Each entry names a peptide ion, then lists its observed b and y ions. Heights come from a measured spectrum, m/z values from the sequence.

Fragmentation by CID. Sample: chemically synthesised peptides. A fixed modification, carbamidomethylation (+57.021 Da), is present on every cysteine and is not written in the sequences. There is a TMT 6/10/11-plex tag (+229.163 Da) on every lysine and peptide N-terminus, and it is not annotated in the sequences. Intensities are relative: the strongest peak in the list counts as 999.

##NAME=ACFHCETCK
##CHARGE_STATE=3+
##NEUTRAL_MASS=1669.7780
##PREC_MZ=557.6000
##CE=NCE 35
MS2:
[268.657,30] [y2^2+]
[301.207,20] [b1]
[319.181,40] [y3^2+]
[373.186,659] [b4^2+]
[376.276,500] [y1]
[453.202,569] [b5^2+]
[461.238,150] [b2]
[463.717,290] [y5^2+]
[517.723,999] [b6^2+]
[532.247,170] [y6^2+]
[536.306,709] [y2]
[568.247,140] [b7^2+]
[605.781,10] [y7^2+]
[608.306,450] [b3]
[637.354,969] [y3]
[648.262,70] [b8^2+]
[685.796,30] [y8^2+]
[745.365,799] [b4]
[766.397,480] [y4]
[905.396,20] [b5]
[926.427,340] [y5]
[1034.439,10] [b6]

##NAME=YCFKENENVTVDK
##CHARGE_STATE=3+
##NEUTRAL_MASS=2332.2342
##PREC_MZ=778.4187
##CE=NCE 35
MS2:
[376.276,649] [y1]
[393.234,80] [b1]
[491.303,180] [y2]
[517.290,30] [y7^2+]
[529.299,40] [b4^2+]
[553.264,60] [b2]
[574.311,20] [y8^2+]
[590.371,220] [y3]
[593.820,340] [b5^2+]
[638.833,20] [y9^2+]
[650.842,350] [b6^2+]
[691.419,579] [y4]
[700.333,50] [b3]
[715.363,599] [b7^2+]
[772.384,300] [b8^2+]
[790.487,100] [y5]
[817.462,40] [y10^2+]
[821.919,749] [b9^2+]
[872.442,340] [b10^2+]
[890.996,90] [y11^2+]
[904.530,200] [y6]
[921.977,140] [b11^2+]
[971.011,460] [y12^2+]
[979.490,999] [b12^2+]
[1033.573,60] [y7]
[1057.590,30] [b4]
[1147.616,110] [y8]
[1186.633,20] [b5]
[1276.658,20] [y9]

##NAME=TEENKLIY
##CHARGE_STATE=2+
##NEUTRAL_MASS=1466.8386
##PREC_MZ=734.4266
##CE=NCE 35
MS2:
[331.218,30] [b1]
[460.260,70] [b2]
[530.806,290] [b5^2+]
[587.348,999] [b6^2+]
[589.303,80] [b3]
[643.890,919] [b7^2+]
[703.346,100] [b4]
[765.507,30] [y4]
[879.550,80] [y5]
[1008.593,80] [y6]
[1137.635,50] [y7]

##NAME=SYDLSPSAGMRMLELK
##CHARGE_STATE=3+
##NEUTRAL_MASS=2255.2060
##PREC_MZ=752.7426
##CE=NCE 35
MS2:
[317.202,50] [b1]
[376.276,200] [y1]
[431.767,10] [y5^2+]
[480.266,50] [b2]
[489.360,240] [y2]
[509.818,10] [y6^2+]
[575.338,20] [y7^2+]
[595.292,589] [b3]
[603.849,40] [y8^2+]
[618.402,130] [y3]
[639.367,80] [y9^2+]
[682.883,30] [y10^2+]
[697.850,110] [b11^2+]
[708.377,190] [b4]
[731.486,669] [y4]
[763.371,40] [b12^2+]
[774.926,90] [y12^2+]
[795.409,170] [b5]
[819.913,50] [b13^2+]
[831.468,569] [y13^2+]
[862.527,130] [y5]
[884.434,160] [b14^2+]
[888.981,80] [y14^2+]
[892.461,20] [b6]
[940.976,100] [b15^2+]
[970.513,160] [y15^2+]
[979.493,40] [b7]
[1018.628,20] [y6]
[1050.531,999] [b8]
[1107.552,30] [b9]
[1238.592,10] [b10]
[1461.812,20] [y11]

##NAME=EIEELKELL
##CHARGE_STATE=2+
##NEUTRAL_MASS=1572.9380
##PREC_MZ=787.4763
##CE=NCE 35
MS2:
[359.213,192] [b1]
[472.297,150] [b2]
[487.310,41] [y6^2+]
[600.866,192] [b6^2+]
[601.339,178] [b3]
[608.374,68] [y8^2+]
[665.387,643] [b7^2+]
[721.929,821] [b8^2+]
[730.382,452] [b4]
[731.486,999] [y4]
[843.466,55] [b5]
[844.570,82] [y5]
[973.613,82] [y6]
[1102.656,68] [y7]
[1215.740,55] [y8]
[1329.767,14] [b7]

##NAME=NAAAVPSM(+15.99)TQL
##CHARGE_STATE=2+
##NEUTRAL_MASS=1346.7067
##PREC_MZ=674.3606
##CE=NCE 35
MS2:
[415.250,10] [b2]
[486.287,20] [b3]
[557.324,70] [b4]
[595.276,10] [y5]
[656.393,999] [b5]
[692.328,829] [y6]
[791.397,70] [y7]
[862.434,20] [y8]
[987.513,20] [b8]
[1088.561,10] [b9]

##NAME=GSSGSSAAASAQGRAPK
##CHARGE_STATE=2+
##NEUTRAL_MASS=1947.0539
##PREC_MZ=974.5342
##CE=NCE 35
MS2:
[376.276,70] [y1]
[461.256,40] [b3]
[473.328,70] [y2]
[518.277,80] [b4]
[522.312,20] [y8^2+]
[544.366,100] [y3]
[692.341,20] [b6]
[700.467,40] [y4]
[702.855,160] [b14^2+]
[757.488,150] [y5]
[763.378,210] [b7]
[787.926,30] [y15^2+]
[831.442,100] [y16^2+]
[834.415,519] [b8]
[885.547,190] [y6]
[905.453,340] [b9]
[956.584,999] [y7]
[992.485,190] [b10]
[1043.616,220] [y8]
[1114.653,90] [y9]
[1185.690,110] [y10]
[1191.580,110] [b12]
[1248.602,30] [b13]
[1256.727,30] [y11]
[1343.759,30] [y12]
[1404.703,50] [b14]
[1430.791,30] [y13]
[1487.813,30] [y14]
[1574.845,50] [y15]

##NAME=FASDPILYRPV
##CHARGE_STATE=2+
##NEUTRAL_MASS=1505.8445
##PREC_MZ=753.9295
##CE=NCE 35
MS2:
[377.239,40] [b1]
[448.276,30] [b2]
[534.303,20] [y4]
[535.308,30] [b3]
[647.388,210] [y5]
[650.335,989] [b4]
[695.390,20] [b10^2+]
[857.524,999] [y7]
[860.472,50] [b6]
[972.551,10] [y8]
[973.556,50] [b7]
[1059.583,30] [y9]
[1130.620,40] [y10]
[1136.619,10] [b8]